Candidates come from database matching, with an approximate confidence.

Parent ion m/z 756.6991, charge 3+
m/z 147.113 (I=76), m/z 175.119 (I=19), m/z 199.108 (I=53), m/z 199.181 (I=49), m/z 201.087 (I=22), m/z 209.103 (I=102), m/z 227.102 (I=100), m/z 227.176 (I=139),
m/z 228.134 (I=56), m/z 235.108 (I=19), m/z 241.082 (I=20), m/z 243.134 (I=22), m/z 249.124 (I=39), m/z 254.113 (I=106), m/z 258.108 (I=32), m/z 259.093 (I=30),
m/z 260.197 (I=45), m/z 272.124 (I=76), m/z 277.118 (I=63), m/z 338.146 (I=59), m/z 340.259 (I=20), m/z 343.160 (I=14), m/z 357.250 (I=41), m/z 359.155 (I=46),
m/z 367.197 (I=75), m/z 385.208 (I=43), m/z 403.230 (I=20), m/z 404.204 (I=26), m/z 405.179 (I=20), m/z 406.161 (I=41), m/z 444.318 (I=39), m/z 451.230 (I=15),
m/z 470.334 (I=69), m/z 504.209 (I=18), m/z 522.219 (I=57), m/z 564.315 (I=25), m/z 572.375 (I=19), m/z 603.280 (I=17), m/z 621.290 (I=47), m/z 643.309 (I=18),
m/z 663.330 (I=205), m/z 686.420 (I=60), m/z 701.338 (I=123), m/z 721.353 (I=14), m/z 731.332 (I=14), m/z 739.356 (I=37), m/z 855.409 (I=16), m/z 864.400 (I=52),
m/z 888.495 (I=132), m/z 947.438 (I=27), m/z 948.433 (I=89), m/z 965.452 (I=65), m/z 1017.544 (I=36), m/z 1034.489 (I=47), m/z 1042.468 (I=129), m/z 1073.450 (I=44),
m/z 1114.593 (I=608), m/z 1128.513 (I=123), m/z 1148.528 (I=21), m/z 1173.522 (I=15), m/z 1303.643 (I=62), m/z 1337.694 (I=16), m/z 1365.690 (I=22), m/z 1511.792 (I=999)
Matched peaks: 1114.593 is y10 | 888.495 is y8 | 147.113 is y1 | 686.420 is y6 | 522.219 is b5 | 621.290 is b6 | 359.155 is b4 | 260.197 is y2 | 406.161 is int. FEE | 444.318 is y4 | 1017.544 is y9 | 258.108 is int. GEA | 405.179 is int. QFE | 572.375 is y5 | 504.209 is b5-H2O | 603.280 is b6-H2O | 731.332 is b7-H2O
Possible identities:
* TGEAYVQFEEPEMANQALLK | very strong, 99%
Molecular formula: C100H154N24O34S | Monoisotopic mass: 2267.0780 Da | Cleavages seen: 11 of 19 | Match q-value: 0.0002 | Protein: G-rich sequence factor 1 (Grsf1, Q8C5Q4) | Location: 289-308 | Neutral mass: 2267.075 Da | Residues the ladder does not order: T1-A4, Q7-E10, M13-A14, A17-L18

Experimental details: Biological source: Mus musculus. The sample: material: RNA pull-down eluate from differentiated neuronal cell lysate; extract: desthiobiotinylated RNA affinity purification. Digestion: trypsin. The peptides were measured on Q Exactive HF. Fragment m/z values are singly charged equivalents where a charge could be assigned, and as recorded otherwise.